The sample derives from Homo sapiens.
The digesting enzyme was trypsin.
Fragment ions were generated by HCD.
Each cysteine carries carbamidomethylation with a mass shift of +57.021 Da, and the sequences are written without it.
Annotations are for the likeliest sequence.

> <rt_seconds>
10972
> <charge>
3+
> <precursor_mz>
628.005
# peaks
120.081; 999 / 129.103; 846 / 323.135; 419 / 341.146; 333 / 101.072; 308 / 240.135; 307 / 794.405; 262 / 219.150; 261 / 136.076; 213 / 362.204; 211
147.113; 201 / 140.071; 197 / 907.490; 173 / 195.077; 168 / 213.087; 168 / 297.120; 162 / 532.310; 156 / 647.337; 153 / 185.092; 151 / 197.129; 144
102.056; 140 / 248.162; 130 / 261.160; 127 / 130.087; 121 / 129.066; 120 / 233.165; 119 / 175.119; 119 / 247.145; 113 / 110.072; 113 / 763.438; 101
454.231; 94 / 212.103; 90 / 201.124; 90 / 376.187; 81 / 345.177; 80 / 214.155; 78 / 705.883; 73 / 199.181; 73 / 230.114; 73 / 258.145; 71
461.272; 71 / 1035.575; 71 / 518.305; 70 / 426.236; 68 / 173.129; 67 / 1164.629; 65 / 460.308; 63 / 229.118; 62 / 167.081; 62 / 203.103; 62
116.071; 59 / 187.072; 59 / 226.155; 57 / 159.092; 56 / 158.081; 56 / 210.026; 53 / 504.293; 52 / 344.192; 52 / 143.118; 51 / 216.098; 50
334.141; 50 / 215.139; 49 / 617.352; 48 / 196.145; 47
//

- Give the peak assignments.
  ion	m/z
y1 +K	147.113
y2 +T	248.162
y3 +N	362.204
y4 +V	461.272
y5 +A	532.310
y6 +D	647.337
y7 +F	794.405
y8 +L	907.490
y10 +EK	1164.629
y12^2 +FV	705.883
y1-H2O	129.103
y1-NH3	130.087
y2-NH3^2	116.071
y3-H2O	344.192
y3-NH3	345.177
y5-NH3^2	258.145
b2-H2O	213.087
b3-H2O	341.146
b4-H2O	454.231
a1	102.056
a2	203.103
int DA	187.072
int VE-CO	201.124
int TQ-H2O	212.103
int NT	216.098
int FV-CO	219.150
int VE	229.118
int TQ	230.114
int IF-CO	233.165
int FV	247.145
int IF	261.160
int FDA	334.141
int FVE	376.187
imm Q	101.072
imm F	120.081

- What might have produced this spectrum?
  - ETQIFVEKLFDAVNTK | 99%

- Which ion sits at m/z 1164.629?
  The signal at m/z 1164.629 is annotated y10: the last 10 residues (EKLFDAVNTK), charge 1+.

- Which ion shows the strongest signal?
  m/z: 120.081 | Ion: imm F | Description: the immonium ion of phenylalanine

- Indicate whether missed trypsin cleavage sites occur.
  1 (after K8).